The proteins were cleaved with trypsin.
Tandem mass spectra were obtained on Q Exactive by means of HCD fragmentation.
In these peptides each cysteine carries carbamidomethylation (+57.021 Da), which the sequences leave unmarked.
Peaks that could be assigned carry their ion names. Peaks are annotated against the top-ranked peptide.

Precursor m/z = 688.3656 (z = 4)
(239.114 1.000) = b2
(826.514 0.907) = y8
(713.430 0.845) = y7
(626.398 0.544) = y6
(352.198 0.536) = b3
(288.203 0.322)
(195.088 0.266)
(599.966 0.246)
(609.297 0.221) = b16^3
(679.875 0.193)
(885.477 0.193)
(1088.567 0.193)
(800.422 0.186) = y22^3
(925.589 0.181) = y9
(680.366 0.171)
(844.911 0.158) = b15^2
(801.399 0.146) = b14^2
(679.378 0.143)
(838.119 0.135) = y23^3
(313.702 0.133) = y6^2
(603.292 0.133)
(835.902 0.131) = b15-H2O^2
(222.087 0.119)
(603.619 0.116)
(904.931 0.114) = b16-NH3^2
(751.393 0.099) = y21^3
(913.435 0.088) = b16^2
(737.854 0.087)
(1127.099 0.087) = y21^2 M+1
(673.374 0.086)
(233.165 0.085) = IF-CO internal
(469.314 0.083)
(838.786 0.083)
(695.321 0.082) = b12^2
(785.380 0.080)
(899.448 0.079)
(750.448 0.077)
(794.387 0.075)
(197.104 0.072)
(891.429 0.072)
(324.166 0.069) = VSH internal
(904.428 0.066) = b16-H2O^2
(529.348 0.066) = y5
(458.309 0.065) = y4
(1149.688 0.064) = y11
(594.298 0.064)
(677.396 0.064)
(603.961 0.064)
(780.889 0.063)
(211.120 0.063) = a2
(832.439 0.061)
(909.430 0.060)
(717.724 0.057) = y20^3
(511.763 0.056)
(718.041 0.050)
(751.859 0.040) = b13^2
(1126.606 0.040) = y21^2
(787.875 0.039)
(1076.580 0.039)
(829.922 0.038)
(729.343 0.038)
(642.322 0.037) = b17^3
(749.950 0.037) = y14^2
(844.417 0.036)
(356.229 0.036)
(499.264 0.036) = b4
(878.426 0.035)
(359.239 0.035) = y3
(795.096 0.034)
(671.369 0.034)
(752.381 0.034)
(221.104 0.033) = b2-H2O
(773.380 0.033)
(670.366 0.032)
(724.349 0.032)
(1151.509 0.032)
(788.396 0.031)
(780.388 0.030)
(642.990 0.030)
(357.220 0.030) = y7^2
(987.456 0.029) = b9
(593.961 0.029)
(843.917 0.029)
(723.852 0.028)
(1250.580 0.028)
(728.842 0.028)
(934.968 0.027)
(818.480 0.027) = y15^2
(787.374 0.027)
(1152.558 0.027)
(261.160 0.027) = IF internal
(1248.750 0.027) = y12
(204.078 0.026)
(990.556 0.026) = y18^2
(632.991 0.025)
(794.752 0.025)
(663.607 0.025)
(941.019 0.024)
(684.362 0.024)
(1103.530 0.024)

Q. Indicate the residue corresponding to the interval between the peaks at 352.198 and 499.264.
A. Measured gap 147.066 versus residue mass 147.068: a match to phenylalanine (F).

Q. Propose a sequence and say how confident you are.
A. THIFTGNTDQHHIVSHVISPAVIAR
Confidence: almost certain

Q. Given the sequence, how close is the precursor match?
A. The calculated m/z is 688.3676, so the error is -2.9 ppm.

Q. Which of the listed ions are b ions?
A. b2, b3, b4, b9, b12, b13, b14, b15, b16 and b17.

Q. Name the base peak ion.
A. The peak at m/z 239.114 is b2: the first 2 residues (TH), charge 1+.